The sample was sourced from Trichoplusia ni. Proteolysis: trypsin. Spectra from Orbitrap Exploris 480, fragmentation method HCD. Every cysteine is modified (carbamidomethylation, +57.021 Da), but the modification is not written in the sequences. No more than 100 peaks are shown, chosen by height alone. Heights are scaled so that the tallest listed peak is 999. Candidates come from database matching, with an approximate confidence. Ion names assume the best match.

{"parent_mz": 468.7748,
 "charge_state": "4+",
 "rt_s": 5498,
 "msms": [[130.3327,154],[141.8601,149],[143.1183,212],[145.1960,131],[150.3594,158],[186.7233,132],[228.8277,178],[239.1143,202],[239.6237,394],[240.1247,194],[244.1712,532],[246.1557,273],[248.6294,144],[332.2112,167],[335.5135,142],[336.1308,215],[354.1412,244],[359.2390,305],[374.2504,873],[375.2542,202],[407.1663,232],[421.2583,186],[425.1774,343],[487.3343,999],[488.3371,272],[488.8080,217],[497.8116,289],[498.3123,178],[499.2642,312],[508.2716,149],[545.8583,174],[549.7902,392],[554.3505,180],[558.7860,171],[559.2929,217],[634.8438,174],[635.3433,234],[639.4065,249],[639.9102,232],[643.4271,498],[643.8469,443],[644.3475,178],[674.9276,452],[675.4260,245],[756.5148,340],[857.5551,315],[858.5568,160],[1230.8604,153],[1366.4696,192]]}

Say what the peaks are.
374.2504  y3
487.3343  y4
244.1712  y4^2+
643.4271  y6
756.5148  y7
857.5551  y8
497.8116  y9^2+
332.2112  y9^3+
554.3505  y10^2+
639.4065  y12^2+
674.9276  y13^2+
354.1412  b3
425.1774  b4
508.2716  b10^2+
558.7860  b11^2+
643.8469  b13^2+
488.8080  y9-H2O^2+
336.1308  b3-H2O
407.1663  b4-H2O
499.2642  b10-H2O^2+
549.7902  b11-H2O^2+
634.8438  b13-H2O^2+
239.1143  int. HT
421.2583  int. GLLH
375.2542  y3 isotope
488.3371  y4 isotope
498.3123  y9^2+ isotope
559.2929  b11^2+ isotope
635.3433  b13-H2O^2+ isotope
639.9102  y12^2+ isotope
644.3475  b13^2+ isotope
675.4260  y13^2+ isotope
858.5568  y8 isotope

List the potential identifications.
ESHAVAGLLHTLGVLARK
Posterior probability: 0.99

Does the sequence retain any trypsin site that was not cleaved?
Missed sites: 1, after R17.

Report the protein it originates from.
Fatty-acid amide hydrolase 2 isoform X1 (LOC113503701, A0A7E5WLE5), residues 152 to 169.